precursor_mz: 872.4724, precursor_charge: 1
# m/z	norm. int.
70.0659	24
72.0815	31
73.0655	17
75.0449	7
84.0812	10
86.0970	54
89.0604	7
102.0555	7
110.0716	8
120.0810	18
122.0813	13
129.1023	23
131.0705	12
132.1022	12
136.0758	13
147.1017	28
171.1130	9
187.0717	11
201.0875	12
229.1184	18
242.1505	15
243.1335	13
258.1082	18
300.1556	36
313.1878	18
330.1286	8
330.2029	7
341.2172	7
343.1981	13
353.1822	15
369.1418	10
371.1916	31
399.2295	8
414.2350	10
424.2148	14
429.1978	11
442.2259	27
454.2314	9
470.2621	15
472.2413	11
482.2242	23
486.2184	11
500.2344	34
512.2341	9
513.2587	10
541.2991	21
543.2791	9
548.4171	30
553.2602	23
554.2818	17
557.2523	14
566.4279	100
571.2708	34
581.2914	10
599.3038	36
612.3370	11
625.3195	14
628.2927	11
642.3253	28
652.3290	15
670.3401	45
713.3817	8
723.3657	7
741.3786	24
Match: VEAEGLAAL (good, 85%); alternatively GLAEDLAAL (speculative, 15%)
Another sequence also explains some of the peaks.
Modified residues: none
Precursor error: +0.0 ppm
Matched intensity: 35%
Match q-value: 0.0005
Organism: Homo sapiens
What each peak is (first sequence):
  132.10 y1
  229.12 b2
  300.16 b3
  429.20 b4
  486.22 b5
  599.30 b6
  670.34 b7
  741.38 b8
  581.29 b6-H2O
  652.33 b7-H2O
  723.37 b8-H2O
  713.38 a8
  242.15 int(GLA)
  258.11 int(AEG)
  313.19 int(GLAA)
  330.13 int(EAE)
  371.19 int(AEGL)
  72.08 V immonium
  86.10 L/I immonium
  102.06 E immonium

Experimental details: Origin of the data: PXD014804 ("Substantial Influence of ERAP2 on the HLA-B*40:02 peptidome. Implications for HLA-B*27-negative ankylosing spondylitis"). Biological source: Homo sapiens. Conditions of this sample: strain: HMy2.C1R transfected with HLA-B*40:02; material: B lymphoblastoid cells; extract: HLA class I-bound peptides (W6/32 immunoaffinity, acid elution). Protease treatment was omitted before the peptides were measured. Mass spectrometer: Q Exactive. Fragmentation method: HCD.